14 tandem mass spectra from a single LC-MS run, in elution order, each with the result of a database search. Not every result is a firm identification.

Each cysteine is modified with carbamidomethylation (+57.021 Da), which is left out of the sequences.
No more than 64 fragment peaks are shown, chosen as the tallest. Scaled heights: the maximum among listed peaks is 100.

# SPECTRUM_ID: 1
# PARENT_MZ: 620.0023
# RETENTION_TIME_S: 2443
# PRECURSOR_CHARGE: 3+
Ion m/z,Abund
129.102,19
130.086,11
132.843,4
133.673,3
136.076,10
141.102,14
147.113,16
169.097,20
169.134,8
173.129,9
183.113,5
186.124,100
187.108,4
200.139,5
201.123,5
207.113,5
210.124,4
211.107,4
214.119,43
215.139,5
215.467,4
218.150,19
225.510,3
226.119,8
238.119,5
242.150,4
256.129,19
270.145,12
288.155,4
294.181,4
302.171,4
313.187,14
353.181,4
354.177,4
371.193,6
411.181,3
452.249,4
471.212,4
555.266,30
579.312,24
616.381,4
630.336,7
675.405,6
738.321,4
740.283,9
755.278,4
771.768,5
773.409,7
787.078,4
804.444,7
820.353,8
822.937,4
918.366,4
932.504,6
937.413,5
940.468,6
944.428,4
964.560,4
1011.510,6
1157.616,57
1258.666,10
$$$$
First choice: NVVSSITPQQEKESIAK
ID confidence: 99%
Chemical formula: C79H136N22O29
Calculated mass: 1856.9844 Da
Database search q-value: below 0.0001
From protein: ATP synthase subunit b (atp5pb, A0A8C4I1W6)
Peak labels: 186.124 = a2 | 1157.616 = y10 | 214.119 = b2 | 579.312 = y10(2+) | 169.097 = int VS-H2O | 129.102 = y1-H2O | 218.150 = y2 | 147.113 = y1 | 313.187 = b3 | 270.145 = int SSI-H2O | 130.086 = y1-NH3 | 1258.666 = y11 | 226.119 = int PQ | 773.409 = y14(2+) | 804.444 = y7 | 675.405 = y6 | 932.504 = y8 | 215.139 = int IT | 201.123 = y2-NH3 | 200.139 = y2-H2O | 288.155 = int SSI | 187.108 = int VS | 822.937 = y15(2+) | 354.177 = int PQQ | 302.171 = int SIT

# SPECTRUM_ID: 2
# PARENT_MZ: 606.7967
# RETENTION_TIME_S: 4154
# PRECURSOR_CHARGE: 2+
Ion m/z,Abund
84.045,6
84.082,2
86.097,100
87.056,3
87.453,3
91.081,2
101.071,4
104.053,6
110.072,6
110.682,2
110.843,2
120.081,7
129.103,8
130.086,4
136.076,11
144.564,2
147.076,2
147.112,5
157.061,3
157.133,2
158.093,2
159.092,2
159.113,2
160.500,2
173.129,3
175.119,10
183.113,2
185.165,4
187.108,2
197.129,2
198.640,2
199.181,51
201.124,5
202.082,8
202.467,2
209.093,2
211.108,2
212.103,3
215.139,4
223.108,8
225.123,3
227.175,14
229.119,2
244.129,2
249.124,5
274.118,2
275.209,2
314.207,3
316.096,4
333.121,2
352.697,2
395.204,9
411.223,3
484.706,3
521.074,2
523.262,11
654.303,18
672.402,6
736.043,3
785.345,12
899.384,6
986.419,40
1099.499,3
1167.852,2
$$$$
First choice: no confident match

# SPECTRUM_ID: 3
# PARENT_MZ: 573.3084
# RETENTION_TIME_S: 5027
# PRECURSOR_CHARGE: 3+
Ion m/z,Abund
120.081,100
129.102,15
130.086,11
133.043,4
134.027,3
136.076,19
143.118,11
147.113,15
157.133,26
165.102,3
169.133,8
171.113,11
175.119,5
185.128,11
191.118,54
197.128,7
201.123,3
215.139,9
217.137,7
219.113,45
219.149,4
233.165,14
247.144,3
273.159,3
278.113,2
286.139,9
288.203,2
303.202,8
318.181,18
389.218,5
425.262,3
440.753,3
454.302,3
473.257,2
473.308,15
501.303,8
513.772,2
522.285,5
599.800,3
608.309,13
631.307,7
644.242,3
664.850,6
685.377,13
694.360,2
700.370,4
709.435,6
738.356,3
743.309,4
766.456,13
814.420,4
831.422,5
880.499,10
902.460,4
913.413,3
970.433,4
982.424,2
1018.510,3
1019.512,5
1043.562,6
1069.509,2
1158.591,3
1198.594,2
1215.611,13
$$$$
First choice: no confident match

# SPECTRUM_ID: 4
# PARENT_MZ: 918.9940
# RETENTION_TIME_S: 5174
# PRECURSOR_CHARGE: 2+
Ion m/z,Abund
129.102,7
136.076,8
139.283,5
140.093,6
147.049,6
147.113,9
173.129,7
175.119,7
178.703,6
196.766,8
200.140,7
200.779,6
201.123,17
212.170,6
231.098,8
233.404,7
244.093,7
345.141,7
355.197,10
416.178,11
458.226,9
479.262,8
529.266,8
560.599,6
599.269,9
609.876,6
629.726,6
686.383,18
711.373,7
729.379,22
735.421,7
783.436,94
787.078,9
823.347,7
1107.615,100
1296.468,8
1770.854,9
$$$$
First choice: unknown

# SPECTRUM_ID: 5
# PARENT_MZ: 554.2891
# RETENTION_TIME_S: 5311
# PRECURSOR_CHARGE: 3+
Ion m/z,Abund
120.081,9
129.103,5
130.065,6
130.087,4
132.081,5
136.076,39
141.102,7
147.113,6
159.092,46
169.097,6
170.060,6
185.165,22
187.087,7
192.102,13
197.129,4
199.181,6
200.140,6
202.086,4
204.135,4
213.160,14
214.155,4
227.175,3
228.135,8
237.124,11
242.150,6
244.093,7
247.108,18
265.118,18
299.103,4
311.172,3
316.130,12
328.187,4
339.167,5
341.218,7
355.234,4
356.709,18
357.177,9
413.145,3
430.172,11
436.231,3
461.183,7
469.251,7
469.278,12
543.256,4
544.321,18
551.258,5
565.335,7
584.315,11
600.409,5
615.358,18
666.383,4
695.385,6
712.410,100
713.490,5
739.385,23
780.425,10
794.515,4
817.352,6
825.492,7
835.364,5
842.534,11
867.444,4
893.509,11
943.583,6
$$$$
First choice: unknown

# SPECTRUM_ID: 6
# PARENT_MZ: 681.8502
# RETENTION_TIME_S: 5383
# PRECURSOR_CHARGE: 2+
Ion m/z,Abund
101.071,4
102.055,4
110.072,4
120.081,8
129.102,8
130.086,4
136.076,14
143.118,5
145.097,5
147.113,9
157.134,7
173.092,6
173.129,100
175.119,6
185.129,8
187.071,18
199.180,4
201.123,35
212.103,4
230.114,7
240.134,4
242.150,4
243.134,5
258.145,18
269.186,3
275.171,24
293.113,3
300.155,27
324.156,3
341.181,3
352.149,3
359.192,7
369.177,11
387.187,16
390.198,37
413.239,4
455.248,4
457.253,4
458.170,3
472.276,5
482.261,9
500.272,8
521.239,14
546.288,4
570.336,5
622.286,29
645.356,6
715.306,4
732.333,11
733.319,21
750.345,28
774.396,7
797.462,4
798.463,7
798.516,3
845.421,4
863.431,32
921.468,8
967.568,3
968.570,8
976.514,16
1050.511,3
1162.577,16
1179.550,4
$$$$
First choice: SLGEQKEALMEK
ID confidence: 45%
Not ruled out: anything else (confidence 55%)
Peak labels: 173.129 = a2 | 201.123 = b2 | 300.155 = int LGE | 258.145 = b3 | 1162.577 = y10 | 976.514 = y8 | 387.187 = b4 | 369.177 = b4-H2O | 147.113 = y1 | 129.102 = y1-H2O | 359.192 = a4 | 130.086 = y1-NH3 | 102.055 = E immonium | 101.071 = Q immonium | 240.134 = b3-H2O
Likely co-fragmented peptide: IAEEFEVELER (2+), giving 175.119 = y1 | 185.129 = b2 | 546.288 = y4 | 645.356 = y5 | 774.396 = y6 | 921.468 = y7 | 1050.511 = y8 | 1179.550 = y9

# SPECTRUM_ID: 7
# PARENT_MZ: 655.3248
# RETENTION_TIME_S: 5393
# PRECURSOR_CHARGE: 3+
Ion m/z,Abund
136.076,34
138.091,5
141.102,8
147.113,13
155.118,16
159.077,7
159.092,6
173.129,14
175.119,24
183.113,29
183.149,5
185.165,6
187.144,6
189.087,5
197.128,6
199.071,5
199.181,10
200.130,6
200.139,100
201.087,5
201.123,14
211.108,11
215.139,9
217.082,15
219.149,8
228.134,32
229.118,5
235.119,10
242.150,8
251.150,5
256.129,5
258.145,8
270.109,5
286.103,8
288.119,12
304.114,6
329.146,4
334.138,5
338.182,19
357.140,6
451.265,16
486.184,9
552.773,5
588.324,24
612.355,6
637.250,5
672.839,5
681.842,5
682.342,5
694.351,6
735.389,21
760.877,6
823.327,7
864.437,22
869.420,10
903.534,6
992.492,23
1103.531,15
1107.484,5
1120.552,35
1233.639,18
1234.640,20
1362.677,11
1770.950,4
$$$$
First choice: NLSESAELQQEFHLYR
ID confidence: 99%
Chemical formula: C86H130N24O29
Calculated mass: 1962.9436 Da
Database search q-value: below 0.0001
From protein: Cullin-9 (LOC127361208, A0A8P4KH06)
Peak labels: 200.139 = a2 | 1120.552 = y8 | 136.076 = Y immonium | 228.134 = b2 | 183.113 = int LS-H2O | 588.324 = y4 | 175.119 = y1 | 992.492 = y7 | 864.437 = y6 | 735.389 = y5 | 1234.640 = y9 M+1 | 338.182 = y2 | 1233.639 = y9 | 451.265 = y3 | 1103.531 = y8-NH3 | 217.082 = int SE | 201.123 = int LS | 173.129 = int LS-CO | 288.119 = int ESA | 1362.677 = y10 | 211.108 = b2-NH3 | 242.150 = int LQ | 286.103 = int SES-H2O | 159.077 = int SA | 760.877 = y12(2+) | 304.114 = int SES | 270.109 = int ESA-H2O | 189.087 = int SE-CO | 682.342 = y10(2+) M+1 | 199.071 = int SE-H2O | 201.087 = int AE | 681.842 = y10(2+) | 672.839 = y10-H2O(2+) | 251.150 = int HL

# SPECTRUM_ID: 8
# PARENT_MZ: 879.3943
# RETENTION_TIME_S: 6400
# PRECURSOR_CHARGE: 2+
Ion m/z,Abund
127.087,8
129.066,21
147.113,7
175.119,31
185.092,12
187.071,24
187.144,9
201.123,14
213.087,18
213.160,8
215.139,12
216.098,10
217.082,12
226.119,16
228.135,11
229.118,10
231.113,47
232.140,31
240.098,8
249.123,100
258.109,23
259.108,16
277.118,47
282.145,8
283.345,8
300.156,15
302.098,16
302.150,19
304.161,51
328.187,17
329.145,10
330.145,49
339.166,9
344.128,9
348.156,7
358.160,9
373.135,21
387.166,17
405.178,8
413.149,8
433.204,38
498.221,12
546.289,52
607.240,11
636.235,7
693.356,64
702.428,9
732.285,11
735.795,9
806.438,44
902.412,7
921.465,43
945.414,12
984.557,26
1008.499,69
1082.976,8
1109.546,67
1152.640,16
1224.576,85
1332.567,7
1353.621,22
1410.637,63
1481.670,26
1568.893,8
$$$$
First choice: no confident match

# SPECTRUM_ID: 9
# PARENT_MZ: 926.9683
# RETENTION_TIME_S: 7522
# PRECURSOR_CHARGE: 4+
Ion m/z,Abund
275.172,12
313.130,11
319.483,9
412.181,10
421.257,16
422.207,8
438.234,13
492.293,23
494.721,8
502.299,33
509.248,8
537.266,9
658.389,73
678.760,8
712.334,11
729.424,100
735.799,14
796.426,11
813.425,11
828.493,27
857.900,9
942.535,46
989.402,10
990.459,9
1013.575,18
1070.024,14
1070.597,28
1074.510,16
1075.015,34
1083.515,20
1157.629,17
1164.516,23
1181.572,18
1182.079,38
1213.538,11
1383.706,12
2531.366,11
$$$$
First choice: none found

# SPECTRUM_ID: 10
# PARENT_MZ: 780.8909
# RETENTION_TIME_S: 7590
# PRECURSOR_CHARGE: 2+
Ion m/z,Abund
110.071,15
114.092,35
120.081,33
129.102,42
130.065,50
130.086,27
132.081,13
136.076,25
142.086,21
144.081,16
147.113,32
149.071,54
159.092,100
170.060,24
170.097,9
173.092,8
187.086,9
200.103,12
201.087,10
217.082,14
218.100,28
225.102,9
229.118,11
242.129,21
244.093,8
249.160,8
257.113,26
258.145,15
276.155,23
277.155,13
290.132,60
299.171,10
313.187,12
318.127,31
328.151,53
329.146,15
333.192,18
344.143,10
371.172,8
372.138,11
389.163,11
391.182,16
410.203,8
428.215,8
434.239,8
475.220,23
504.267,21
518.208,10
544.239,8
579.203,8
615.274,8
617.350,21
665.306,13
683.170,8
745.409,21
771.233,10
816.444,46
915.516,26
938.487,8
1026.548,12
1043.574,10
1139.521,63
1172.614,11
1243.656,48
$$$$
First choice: unassigned

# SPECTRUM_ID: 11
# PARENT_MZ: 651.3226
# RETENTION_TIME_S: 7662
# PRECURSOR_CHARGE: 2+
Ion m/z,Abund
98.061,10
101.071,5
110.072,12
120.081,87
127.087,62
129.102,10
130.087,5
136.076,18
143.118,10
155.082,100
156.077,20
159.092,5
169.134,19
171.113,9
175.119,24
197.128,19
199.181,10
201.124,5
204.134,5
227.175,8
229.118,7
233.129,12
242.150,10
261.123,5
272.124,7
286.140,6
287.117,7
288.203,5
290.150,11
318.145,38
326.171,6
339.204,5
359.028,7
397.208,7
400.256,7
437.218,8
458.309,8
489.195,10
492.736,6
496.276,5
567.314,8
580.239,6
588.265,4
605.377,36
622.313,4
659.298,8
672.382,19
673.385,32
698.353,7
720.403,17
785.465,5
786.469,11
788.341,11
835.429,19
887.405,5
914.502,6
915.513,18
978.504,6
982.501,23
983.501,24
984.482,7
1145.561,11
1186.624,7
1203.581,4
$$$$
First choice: no confident match

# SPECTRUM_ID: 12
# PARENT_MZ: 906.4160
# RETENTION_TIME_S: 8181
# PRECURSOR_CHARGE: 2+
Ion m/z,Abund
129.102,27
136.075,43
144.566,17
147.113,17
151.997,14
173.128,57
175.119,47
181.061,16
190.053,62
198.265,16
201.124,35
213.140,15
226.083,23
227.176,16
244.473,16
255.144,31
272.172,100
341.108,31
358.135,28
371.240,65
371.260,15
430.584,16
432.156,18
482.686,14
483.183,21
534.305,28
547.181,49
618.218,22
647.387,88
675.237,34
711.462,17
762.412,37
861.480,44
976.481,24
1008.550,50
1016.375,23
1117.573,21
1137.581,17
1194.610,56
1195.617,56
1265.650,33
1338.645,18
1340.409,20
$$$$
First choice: no confident match

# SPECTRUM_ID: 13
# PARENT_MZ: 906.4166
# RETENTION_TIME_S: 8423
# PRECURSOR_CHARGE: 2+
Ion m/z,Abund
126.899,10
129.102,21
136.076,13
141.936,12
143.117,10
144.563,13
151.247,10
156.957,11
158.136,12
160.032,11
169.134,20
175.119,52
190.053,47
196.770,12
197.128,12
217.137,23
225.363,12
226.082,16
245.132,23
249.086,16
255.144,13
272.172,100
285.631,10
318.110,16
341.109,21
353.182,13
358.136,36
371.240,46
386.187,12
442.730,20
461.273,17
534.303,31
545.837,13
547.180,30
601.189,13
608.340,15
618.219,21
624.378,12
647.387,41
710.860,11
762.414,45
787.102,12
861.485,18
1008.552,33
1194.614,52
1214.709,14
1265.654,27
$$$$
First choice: no confident match

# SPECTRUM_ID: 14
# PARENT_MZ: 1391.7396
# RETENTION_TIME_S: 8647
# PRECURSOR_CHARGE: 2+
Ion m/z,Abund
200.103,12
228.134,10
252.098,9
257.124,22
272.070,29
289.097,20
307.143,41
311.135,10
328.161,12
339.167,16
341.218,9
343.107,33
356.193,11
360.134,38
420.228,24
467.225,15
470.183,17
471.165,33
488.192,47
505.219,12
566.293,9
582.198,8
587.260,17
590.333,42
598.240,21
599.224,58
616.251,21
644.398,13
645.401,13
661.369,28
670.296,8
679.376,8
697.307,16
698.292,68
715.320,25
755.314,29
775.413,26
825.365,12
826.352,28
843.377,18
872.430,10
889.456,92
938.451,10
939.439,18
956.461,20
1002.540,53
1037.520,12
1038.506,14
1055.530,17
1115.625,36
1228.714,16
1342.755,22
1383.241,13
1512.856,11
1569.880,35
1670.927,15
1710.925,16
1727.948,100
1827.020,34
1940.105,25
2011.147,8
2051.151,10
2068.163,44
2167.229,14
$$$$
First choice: none found

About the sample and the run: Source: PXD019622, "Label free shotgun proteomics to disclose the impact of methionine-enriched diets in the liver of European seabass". Origin (species): Dicentrarchus labrax. Sample conditions: material: liver; time: 85 days of feeding. The protease here was trypsin. Data were collected on Q Exactive.